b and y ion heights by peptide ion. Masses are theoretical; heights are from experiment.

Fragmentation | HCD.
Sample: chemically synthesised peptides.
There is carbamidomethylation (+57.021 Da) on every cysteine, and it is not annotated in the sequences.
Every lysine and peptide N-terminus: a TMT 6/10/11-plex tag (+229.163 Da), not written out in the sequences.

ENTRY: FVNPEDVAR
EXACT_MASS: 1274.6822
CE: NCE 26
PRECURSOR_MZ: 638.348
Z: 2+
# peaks
175.119 0.320 "y(1)"
246.156 0.040 "y(2)"
345.224 0.970 "y(3)"
377.239 0.260 "b(1)"
460.251 0.220 "y(4)"
476.307 0.200 "b(2)"
590.350 0.390 "b(3)"
686.347 0.180 "y(6)"
800.390 0.200 "y(7)"
816.445 0.200 "b(5)"
899.458 0.280 "y(8)"
931.472 1.000 "b(6)"
1030.541 0.150 "b(7)"
1101.578 0.220 "b(8)"

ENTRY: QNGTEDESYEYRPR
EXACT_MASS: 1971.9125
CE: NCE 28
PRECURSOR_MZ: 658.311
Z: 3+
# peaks
175.119 0.170 "y(1)"
214.640 0.040 "y(3)++"
272.172 0.270 "y(2)"
296.172 0.870 "y(4)++"
358.229 0.130 "b(1)"
428.273 0.040 "y(3)"
472.272 0.080 "b(2)"
485.741 0.520 "y(7)++"
529.293 0.060 "b(3)"
550.262 1.000 "y(8)++"
591.336 0.100 "y(4)"
607.775 0.190 "y(9)++"
630.341 0.130 "b(4)"
720.379 0.050 "y(5)"
759.383 0.210 "b(5)"
808.353 0.030 "y(13)++"
851.381 0.080 "b(12)++"
874.410 0.400 "b(6)"
899.908 0.040 "b(13)++"
1003.453 0.170 "b(7)"
1090.485 0.040 "b(8)"
1382.591 0.050 "b(10)"

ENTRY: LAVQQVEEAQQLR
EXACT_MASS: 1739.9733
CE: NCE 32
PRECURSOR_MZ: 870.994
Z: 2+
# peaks
175.119 0.420 "y(1)"
288.203 0.080 "y(2)"
343.254 0.890 "b(1)"
414.291 1.000 "b(2)"
416.262 0.080 "y(3)"
513.360 0.660 "b(3)"
544.320 0.070 "y(4)"
615.357 0.360 "y(5)"
641.418 0.360 "b(4)"
744.400 0.210 "y(6)"
769.477 0.310 "b(5)"
868.545 0.180 "b(6)"
873.442 0.150 "y(7)"
972.511 0.150 "y(8)"
997.588 0.140 "b(7)"
1100.569 0.150 "y(9)"
1126.631 0.140 "b(8)"
1197.668 0.080 "b(9)"
1228.628 0.260 "y(10)"
1325.726 0.050 "b(10)"
1327.696 0.200 "y(11)"
1398.734 0.340 "y(12)"
1453.785 0.030 "b(11)"
1566.869 0.050 "b(12)"

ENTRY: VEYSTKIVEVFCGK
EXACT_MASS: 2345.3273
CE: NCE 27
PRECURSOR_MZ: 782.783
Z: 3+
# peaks
329.239 0.182 "b(1)"
376.276 0.273 "y(1)"
433.297 0.273 "y(2)"
458.281 0.182 "b(2)"
583.845 0.273 "b(6)++"
593.328 0.273 "y(3)"
640.387 0.545 "b(7)++"
689.921 0.727 "b(8)++"
740.396 0.545 "y(4)"
754.442 1.000 "b(9)++"
803.976 0.909 "b(10)++"
839.465 0.273 "y(5)"
863.502 0.091 "y(11)++"
877.511 0.364 "b(11)++"
945.034 0.091 "y(12)++"
957.526 0.091 "b(12)++"
968.507 0.182 "y(6)"
1009.555 0.182 "y(13)++"
1067.576 0.091 "y(7)"

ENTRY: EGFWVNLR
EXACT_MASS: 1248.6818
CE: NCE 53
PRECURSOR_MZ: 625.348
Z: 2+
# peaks
175.119 0.700 "y(1)"
288.203 0.120 "y(2)"
359.213 0.350 "b(1)"
402.246 0.060 "y(3)"
416.234 0.740 "b(2)"
501.314 0.060 "y(4)"
563.303 1.000 "b(3)"
687.394 0.040 "y(5)"
749.382 0.250 "b(4)"
848.450 0.030 "b(5)"
891.484 0.040 "y(7)"

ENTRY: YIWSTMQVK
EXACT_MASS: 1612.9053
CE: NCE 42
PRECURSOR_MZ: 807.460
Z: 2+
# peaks
376.276 0.400 "y(1)"
393.234 1.000 "b(1)"
475.344 0.190 "y(2)"
506.318 0.450 "b(2)"
603.403 0.110 "y(3)"
692.397 0.130 "b(3)"
734.443 0.070 "y(4)"
779.429 0.110 "b(4)"
835.491 0.050 "y(5)"
880.477 0.080 "b(5)"
922.523 0.080 "y(6)"
1011.517 0.030 "b(6)"
1108.602 0.050 "y(7)"
1139.576 0.040 "b(7)"
1221.686 0.020 "y(8)"

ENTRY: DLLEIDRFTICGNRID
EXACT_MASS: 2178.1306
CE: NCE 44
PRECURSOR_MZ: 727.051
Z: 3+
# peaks
134.045 0.040 "y(1)"
247.129 0.040 "y(2)"
345.197 1.000 "b(1)"
403.230 0.050 "y(3)"
458.281 0.720 "b(2)"
517.273 0.040 "y(4)"
542.814 0.110 "b(7)++"
571.365 0.670 "b(3)"
574.294 0.170 "y(5)"
616.348 0.030 "b(8)++"
626.317 0.290 "y(10)++"
666.872 0.180 "b(9)++"
700.408 0.930 "b(4)"
723.414 0.040 "b(10)++"
734.325 0.260 "y(6)"
740.372 0.050 "y(12)++"
803.429 0.070 "b(11)++"
813.492 0.110 "b(5)"
831.940 0.030 "b(12)++"
847.409 0.170 "y(7)"
888.961 0.120 "b(13)++"
917.978 0.060 "y(15)++"
928.519 0.220 "b(6)"
948.457 0.120 "y(8)"
1095.525 0.160 "y(9)"

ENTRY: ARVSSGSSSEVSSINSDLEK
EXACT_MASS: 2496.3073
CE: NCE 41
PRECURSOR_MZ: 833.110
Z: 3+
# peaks
301.207 0.030 "b(1)"
376.276 0.470 "y(1)"
457.308 0.040 "b(2)"
481.267 0.080 "b(8)++"
505.318 0.320 "y(2)"
524.783 0.210 "b(9)++"
589.304 1.000 "b(10)++"
618.402 0.340 "y(3)"
638.838 0.230 "b(11)++"
682.354 0.170 "b(12)++"
725.870 0.050 "b(13)++"
733.429 0.170 "y(4)"
820.461 0.180 "y(5)"
934.504 0.230 "y(6)"
961.526 0.050 "b(8)"
1047.588 0.040 "y(7)"
1048.558 0.080 "b(9)"
1134.620 0.050 "y(8)"
1177.601 0.220 "b(10)"
1221.652 0.050 "y(9)"

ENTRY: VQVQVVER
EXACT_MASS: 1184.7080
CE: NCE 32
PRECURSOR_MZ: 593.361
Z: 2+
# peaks
175.119 1.000 "y(1)"
304.162 0.060 "y(2)"
329.239 0.470 "b(1)"
403.230 0.050 "y(3)"
457.297 0.300 "b(2)"
502.298 0.060 "y(4)"
556.366 0.250 "b(3)"
630.357 0.130 "y(5)"
684.424 0.520 "b(4)"
729.425 0.180 "y(6)"
783.493 0.570 "b(5)"
857.484 0.560 "y(7)"
882.561 0.340 "b(6)"
1011.604 0.450 "b(7)"